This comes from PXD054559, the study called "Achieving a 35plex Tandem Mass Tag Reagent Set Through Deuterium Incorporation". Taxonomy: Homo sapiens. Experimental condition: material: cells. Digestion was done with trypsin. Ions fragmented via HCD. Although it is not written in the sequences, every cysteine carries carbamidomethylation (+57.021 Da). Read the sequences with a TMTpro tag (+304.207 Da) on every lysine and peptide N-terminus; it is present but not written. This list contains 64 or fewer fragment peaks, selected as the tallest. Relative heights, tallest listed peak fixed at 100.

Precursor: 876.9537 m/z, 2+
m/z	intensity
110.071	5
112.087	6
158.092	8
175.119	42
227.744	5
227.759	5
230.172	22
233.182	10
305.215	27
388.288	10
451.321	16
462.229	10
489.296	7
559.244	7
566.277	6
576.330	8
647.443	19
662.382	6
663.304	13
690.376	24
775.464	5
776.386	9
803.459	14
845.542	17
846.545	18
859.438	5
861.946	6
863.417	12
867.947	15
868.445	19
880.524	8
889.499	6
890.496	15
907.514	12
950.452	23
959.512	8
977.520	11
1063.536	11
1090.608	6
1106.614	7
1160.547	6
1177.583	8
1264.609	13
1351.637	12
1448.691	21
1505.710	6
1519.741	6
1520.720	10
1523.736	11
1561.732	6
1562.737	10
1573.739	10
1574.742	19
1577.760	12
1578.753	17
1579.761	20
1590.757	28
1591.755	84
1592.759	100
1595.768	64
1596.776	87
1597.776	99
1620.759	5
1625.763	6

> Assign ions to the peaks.
mz,ion
112.09,R-NH3 immonium
158.09,y1-NH3
175.12,y1
305.22,tag ion
462.23,y4
489.30,b2
559.24,y5-NH3
576.33,b3
662.38,a4
663.30,y6
690.38,b4
775.46,a5
776.39,y7
803.46,b5
863.42,y8
867.95,parent-H2O++
868.45,parent-NH3++
890.50,b6
950.45,y9
959.51,b7-H2O
977.52,b7
1063.54,y10
1090.61,b8
1160.55,y11-NH3
1177.58,y11
1264.61,y12
1351.64,y13

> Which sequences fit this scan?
{"PSSNLSSLSNASER": 0.99}